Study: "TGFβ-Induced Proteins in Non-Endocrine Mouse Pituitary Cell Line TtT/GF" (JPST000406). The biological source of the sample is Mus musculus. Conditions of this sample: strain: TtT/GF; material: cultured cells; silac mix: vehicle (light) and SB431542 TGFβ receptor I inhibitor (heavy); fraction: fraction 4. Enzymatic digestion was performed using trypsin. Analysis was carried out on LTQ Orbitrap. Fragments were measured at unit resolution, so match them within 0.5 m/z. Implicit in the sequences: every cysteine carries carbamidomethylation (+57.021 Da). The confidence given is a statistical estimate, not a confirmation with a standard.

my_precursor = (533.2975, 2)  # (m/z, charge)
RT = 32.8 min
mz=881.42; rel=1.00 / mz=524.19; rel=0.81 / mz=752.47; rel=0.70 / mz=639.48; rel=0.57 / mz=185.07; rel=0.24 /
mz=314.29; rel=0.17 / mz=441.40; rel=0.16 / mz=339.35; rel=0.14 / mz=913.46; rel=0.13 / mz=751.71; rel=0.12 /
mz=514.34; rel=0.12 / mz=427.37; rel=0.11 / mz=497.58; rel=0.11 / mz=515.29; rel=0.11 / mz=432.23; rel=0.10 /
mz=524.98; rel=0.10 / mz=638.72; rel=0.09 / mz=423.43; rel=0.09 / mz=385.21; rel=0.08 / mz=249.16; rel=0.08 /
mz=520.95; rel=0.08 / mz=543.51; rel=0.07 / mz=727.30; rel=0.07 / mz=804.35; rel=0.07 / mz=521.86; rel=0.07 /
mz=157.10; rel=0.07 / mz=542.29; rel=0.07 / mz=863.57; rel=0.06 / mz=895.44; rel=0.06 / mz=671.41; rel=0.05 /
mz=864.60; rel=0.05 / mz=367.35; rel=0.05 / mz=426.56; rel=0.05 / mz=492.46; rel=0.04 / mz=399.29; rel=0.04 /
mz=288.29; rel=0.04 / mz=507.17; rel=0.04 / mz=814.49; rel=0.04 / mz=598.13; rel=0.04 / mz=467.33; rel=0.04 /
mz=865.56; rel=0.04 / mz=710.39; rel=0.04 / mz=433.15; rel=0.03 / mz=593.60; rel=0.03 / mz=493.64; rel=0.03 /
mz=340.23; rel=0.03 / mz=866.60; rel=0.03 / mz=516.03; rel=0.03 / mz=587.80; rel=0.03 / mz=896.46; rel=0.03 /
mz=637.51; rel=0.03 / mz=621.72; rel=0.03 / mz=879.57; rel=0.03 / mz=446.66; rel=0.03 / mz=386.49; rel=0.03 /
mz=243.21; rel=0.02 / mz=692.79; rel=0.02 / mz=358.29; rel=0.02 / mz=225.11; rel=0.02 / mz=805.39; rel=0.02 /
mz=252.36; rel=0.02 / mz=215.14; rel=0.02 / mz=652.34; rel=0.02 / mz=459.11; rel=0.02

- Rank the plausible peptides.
  ALELDGQSVK[Label:13C(6)]
Match confidence: almost certain
Competing matches: none

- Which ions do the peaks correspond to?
  157.10 a_2, 185.07 b_2, 252.36 y_2, 314.29 b_3, 339.35 y_3, 399.29 a_4, 427.37 b_4, 432.23 y_8-H2O 2+, 441.40 y_8 2+, 467.33 y_4, 514.34 a_5, 542.29 b_5, 639.48 y_6, 710.39 b_7-NH3, 727.30 b_7, 752.47 y_7, 814.49 b_8, 863.57 y_8-H2O, 881.42 y_8, 895.44 b_9-H2O, 913.46 b_9

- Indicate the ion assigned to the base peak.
  m/z: 881.42 | Ion: y_8 | Description: the last 8 residues (ELDGQSVK), charge 1+

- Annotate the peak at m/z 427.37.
  m/z 427.37, ion b_4, the first 4 residues (ALEL), charge 1+.

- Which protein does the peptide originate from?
  E3 ubiquitin-protein ligase CHIP (Stub1, Q9WUD1), residues 87 to 96.